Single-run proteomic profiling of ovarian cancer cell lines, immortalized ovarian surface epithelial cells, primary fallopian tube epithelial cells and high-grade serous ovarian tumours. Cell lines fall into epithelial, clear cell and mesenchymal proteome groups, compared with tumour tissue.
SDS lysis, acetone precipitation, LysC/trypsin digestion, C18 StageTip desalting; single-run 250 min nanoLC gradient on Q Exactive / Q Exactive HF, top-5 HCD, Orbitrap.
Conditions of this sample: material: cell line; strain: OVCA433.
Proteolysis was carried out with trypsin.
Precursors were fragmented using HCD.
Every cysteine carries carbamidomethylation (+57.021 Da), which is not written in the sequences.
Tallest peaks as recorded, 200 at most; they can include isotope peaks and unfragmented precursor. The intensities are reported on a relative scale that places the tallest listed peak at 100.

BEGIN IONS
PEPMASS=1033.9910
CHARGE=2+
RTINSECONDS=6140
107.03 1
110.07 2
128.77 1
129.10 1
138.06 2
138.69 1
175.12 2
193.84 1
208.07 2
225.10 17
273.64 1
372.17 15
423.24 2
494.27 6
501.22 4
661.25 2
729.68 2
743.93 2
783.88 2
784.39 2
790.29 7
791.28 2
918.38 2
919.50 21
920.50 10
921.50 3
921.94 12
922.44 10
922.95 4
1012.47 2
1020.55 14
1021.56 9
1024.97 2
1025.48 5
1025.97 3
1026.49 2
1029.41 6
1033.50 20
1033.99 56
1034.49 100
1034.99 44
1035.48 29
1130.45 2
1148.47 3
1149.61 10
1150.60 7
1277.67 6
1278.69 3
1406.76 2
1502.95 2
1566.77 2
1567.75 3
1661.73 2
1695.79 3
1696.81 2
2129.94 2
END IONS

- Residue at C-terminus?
  Arginine (R).

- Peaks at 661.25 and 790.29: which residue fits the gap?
  Measured gap 129.04 versus residue mass 129.04: a match to glutamate (E).

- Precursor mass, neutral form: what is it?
  Mass (neutral) 2065.967 Da, computed as (m/z − 1.00728) × 2.

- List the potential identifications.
  1. SHFECEKETPQSLAFTR [99%]

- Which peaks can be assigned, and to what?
  110.07  immonium H
175.12  y1
225.10  b2
372.17  b3
423.24  y3
494.27  y4
501.22  b4
661.25  b5
783.88  y13(2+)
790.29  b6
918.38  b7
919.50  y8
920.50  y8 M+1
921.50  y8 M+2
921.94  y15(2+)
922.44  y15(2+) M+1
922.95  y15(2+) M+2
1020.55  y9
1021.56  y9 M+1
1024.97  p-H2O(2+)
1025.48  p-NH3(2+)
1025.97  p-NH3(2+) M+1
1029.41  b8-H2O
1033.99  p(2+)
1034.49  p(2+) M+1
1034.99  p(2+) M+2
1035.48  p(2+) M+3
1130.45  b9-H2O
1148.47  b9
1149.61  y10
1277.67  y11
1278.69  y11 M+1
1566.77  y13
1695.79  y14